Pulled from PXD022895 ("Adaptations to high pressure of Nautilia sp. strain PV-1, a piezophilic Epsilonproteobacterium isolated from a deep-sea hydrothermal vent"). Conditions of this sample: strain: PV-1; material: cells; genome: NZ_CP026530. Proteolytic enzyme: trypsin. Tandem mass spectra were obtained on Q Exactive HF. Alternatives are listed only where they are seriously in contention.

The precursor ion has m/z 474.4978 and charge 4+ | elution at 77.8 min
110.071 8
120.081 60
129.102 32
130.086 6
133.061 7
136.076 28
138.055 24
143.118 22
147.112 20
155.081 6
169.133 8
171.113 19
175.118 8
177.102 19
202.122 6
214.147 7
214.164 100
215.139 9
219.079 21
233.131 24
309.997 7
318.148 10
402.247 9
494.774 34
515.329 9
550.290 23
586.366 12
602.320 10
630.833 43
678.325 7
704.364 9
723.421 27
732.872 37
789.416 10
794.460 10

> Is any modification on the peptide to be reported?
Yes. Mods: oxidation on M3.

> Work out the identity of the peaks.
y1 +R: 175.118
y3 +NL: 402.247
y4 +L: 515.329
y5 +A: 586.366
y6 +H: 723.421
y7 +A: 794.460
y9++ +GH: 494.774
y11++ +SQ: 602.320
y12++ +G: 630.833
y13++ +F: 704.364
y14++ +G: 732.872
y15++ +I: 789.416
b2 +VA: 171.113
b3 +M[+15.9949]: 318.148
y10-NH3++: 550.290
a2: 143.118
internal AM[+15.9949]: 219.079
imm(H): 110.071
imm(F): 120.081

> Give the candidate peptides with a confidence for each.
VAM[+15.9949]IGFGSQGHAHALNLR
Probability: 0.99